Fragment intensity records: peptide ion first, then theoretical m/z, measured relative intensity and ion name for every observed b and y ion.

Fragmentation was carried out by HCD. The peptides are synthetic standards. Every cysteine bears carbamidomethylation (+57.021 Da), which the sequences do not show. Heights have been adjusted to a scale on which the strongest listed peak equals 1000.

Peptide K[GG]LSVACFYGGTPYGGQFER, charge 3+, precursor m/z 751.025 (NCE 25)
175.1190  30 [y1]
304.1616  20 [y2]
356.2292  60 [b2]
387.2024  20 [b6^2]
443.2613  30 [b3]
451.2299  30 [y3]
460.7366  30 [b7^2]
477.2274  680 [y8^2]
527.7513  60 [y9^2]
542.3297  30 [b4]
570.7789  20 [b9^2]
579.2885  10 [y4]
599.2897  20 [b10^2]
613.3668  60 [b5]
636.3100  70 [y5]
649.8135  60 [b11^2]
666.3044  30 [y12^2]
693.3315  220 [y6]
773.3975  120 [b6]
856.3948  160 [y7]
920.4658  230 [b7]
953.4476  1000 [y8]
1054.4952  30 [y9]
1083.5292  90 [b8]
1111.5167  70 [y10]
1140.5507  40 [b9]
1168.5382  180 [y11]
1197.5721  60 [b10]
1298.6198  140 [b11]
1331.6014  40 [y12]

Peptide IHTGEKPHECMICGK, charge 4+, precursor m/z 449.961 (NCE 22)
204.1343  56 [y2]
251.1503  167 [b2]
343.8419  56 [b9^3]
364.1649  556 [y3]
397.1855  167 [b10^3]
477.2490  333 [y4]
516.2319  333 [y13^3]
538.2620  56 [b5]
561.9182  1000 [y14^3]
566.2408  278 [y9^2]
595.2746  278 [b10^2]
608.2895  111 [y5]
660.7948  333 [b11^2]

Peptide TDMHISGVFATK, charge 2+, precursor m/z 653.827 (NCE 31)
147.1128  250 [y1]
217.0819  170 [b2]
248.1605  410 [y2]
319.1976  230 [y3]
348.1224  20 [b3]
466.2660  230 [y4]
480.2691  610 [y9^2]
485.1813  690 [b4]
494.7315  30 [b9^2]
530.2501  20 [b10^2]
545.7893  420 [y10^2]
565.3344  30 [y5]
598.2654  340 [b5]
603.3028  100 [y11^2]
622.3559  160 [y6]
685.2974  80 [b6]
709.3879  1000 [y7]
742.3188  110 [b7]
822.4720  790 [y8]
841.3873  330 [b8]
959.5309  220 [y9]
988.4557  170 [b9]
1059.4928  130 [b10]
1090.5714  50 [y10]
1160.5405  20 [b11]

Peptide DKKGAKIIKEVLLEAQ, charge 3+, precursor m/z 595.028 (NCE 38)
147.0764  947 [y1]
218.1135  246 [y2]
244.1292  509 [b2]
371.2345  105 [b7^2]
372.2242  211 [b3]
429.2456  140 [b4]
491.8240  88 [b9^2]
500.2827  158 [b5]
556.3453  316 [b10^2]
605.8795  562 [b11^2]
628.3777  211 [b6]
662.4216  1000 [b12^2]
718.9636  368 [b13^2]
741.4617  351 [b7]
783.4849  316 [b14^2]
854.5458  438 [b8]
982.6407  123 [b9]
1111.6833  123 [b10]
1210.7518  105 [b11]

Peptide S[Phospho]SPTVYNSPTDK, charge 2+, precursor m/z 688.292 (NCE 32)
147.1128  70 [y1]
262.1397  100 [y2]
460.2402  340 [y4]
547.2722  230 [y5]
561.2773  660 [y10^2]
604.7933  30 [y11^2]
661.3151  220 [y6]
824.3785  1000 [y7]
923.4469  460 [y8]
1024.4945  960 [y9]
1121.5474  150 [y10]

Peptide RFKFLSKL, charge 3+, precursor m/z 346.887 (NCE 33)
132.1019  575 [y1]
260.1969  712 [y2]
290.1737  356 [b4^2]
304.1768  747 [b2]
347.2289  816 [y3]
432.2718  1000 [b3]
460.3130  333 [y4]
579.3401  356 [b4]

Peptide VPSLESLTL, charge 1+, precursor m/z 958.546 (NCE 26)
197.1284  80 [b2]
233.1496  40 [y2]
284.1605  80 [b3]
346.2336  10 [y3]
397.2445  180 [b4]
433.2657  20 [y4]
526.2871  860 [b5]
562.3083  50 [y5]
613.3192  490 [b6]
675.3923  70 [y6]
726.4033  1000 [b7]
762.4244  20 [y7]
827.4509  540 [b8]
859.4771  240 [y8]

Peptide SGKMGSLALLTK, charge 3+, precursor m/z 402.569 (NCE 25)
145.0608  30 [b2]
147.1128  200 [y1]
237.6679  100 [y4^2]
248.1605  510 [y2]
273.1557  40 [b3]
273.1865  60 [y5^2]
274.6285  50 [b6^2]
329.7285  40 [y6^2]
331.1705  40 [b7^2]
361.2445  670 [y3]
366.6891  30 [b8^2]
404.1962  60 [b4]
461.2177  80 [b5]
474.3286  770 [y4]
531.3230  50 [y10^2]
545.3657  1000 [y5]
548.2497  560 [b6]
559.8337  160 [y11^2]
658.4498  90 [y6]
661.3338  410 [b7]
732.3709  260 [b8]
745.4818  10 [y7]
802.5033  50 [y8]
845.4550  40 [b9]
933.5438  40 [y9]

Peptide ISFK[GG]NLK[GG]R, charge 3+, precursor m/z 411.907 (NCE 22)
175.1190  60 [y1]
201.1234  100 [b2]
265.6741  20 [y3^2]
295.6685  20 [b4^2]
322.6956  10 [y4^2]
352.6899  10 [b5^2]
417.2568  140 [y2]
443.7645  110 [y5^2]
517.2987  420 [y6^2]
530.3409  60 [y3]
560.8147  1000 [y7^2]
590.3297  20 [b4]
644.3839  120 [y4]
704.3726  30 [b5]
886.5217  20 [y5]

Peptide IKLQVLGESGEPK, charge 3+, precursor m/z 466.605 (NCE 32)
147.1128  60 [y1]
242.1863  60 [b2]
244.1656  1000 [y2]
259.1345  30 [y5^2]
291.7023  40 [b5^2]
355.2704  30 [b3]
373.2082  20 [y3]
408.7085  10 [y8^2]
430.2296  140 [y4]
483.3289  130 [b4]
517.2617  440 [y5]
582.3973  330 [b5]
642.8615  40 [y12^2]
646.3043  130 [y6]
695.4814  20 [b6]
703.3257  1000 [y7]
752.5029  30 [b7]
816.4098  150 [y8]
915.4782  40 [y9]

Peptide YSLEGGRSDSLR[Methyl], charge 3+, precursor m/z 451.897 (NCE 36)
189.1346  310 [y1]
251.1026  100 [b2]
302.2187  30 [y2]
374.2090  10 [y6^2]
389.2507  290 [y3]
402.7198  30 [y7^2]
431.2305  570 [y8^2]
495.7518  440 [y9^2]
504.2776  50 [y4]
552.2938  580 [y10^2]
591.3097  170 [y5]
595.8098  1000 [y11^2]